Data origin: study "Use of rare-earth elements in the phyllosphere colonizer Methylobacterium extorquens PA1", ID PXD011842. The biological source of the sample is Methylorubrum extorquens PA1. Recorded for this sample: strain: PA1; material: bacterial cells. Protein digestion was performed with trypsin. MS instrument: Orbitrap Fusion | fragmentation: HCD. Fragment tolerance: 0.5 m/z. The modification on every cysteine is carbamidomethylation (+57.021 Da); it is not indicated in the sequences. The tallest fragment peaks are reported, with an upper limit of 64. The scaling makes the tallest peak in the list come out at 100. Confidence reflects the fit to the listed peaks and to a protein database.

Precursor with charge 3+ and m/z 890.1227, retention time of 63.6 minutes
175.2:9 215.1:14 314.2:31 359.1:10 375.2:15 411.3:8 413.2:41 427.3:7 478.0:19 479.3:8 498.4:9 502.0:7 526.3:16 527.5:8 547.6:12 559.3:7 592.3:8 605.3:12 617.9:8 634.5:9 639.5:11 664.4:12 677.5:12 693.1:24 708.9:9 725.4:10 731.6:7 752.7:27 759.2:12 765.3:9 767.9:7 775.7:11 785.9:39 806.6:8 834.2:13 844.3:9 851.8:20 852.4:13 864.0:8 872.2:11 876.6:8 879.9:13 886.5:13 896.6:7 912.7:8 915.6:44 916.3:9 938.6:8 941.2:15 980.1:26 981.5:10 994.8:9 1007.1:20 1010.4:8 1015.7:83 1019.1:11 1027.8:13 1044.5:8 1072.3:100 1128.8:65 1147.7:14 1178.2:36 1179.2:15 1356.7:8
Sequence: DVVVILAEANQKQEELRGEGDAER
ID confidence: 99%
Precursor error: -0.0 ppm
Intensity explained: 58%
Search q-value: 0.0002
Stretches of unproven order: N10-Q11, K12-E15, L16-D21, A22-E23
Fragment assignments: 175.2 y1 | 375.2 y3 | 502.0 y9 2+ | 759.2 y13 2+ | 879.9 y15 2+ | 915.6 y16 2+ | 980.1 y17 2+ | 1015.7 y18 2+ | 677.5 y18 3+ | 1072.3 y19 2+ | 1128.8 y20 2+ | 1178.2 y21 2+ | 785.9 y21 3+ | 851.8 y23 3+ | 215.1 b2 | 314.2 b3 | 413.2 b4 | 526.3 b5 | 639.5 b6 | 834.2 b15 2+ | 1147.7 b21 2+ | 498.4 a5